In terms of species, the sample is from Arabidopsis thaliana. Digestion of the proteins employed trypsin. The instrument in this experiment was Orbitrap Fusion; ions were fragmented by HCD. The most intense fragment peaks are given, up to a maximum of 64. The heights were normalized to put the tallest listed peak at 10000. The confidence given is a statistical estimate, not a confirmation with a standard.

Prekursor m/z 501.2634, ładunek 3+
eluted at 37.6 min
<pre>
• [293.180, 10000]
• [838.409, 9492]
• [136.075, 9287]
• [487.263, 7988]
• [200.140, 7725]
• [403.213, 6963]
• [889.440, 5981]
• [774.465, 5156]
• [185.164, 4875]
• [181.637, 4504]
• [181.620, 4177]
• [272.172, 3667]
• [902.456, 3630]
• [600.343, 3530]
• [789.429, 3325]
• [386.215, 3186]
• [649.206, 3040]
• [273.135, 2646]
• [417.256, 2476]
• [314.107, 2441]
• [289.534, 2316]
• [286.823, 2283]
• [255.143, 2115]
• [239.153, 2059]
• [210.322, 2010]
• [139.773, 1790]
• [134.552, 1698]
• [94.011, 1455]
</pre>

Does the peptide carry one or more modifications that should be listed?
Affirmative: oxidation on M3.

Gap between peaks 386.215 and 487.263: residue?
A residue mass of 101.048, that of threonine (T), matches the observed gap of 101.048.

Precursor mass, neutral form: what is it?
The calculation (m/z − 1.00728) × 3 returns 1500.768 Da.

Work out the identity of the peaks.
272.17	y2 +PR
386.22	y3 +N
487.26	y4 +T
600.34	y5 +L
889.44	y8 +SSD
403.21	b3 +VRM[Oxidation]
255.14	y2-NH3
239.15	b2-NH3

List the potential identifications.
VRM[Oxidation]PISSDLTNPR, very strong

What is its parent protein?
Bifunctional dTDP-4-dehydrorhamnose 3,5-epimerase/dTDP-4-dehydrorhamnose reductase (NRS/ER, Q9LQ04), residues 166 to 178; it is shared, with other genes numbering 2.

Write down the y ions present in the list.
y2, y3, y4, y5 and y8.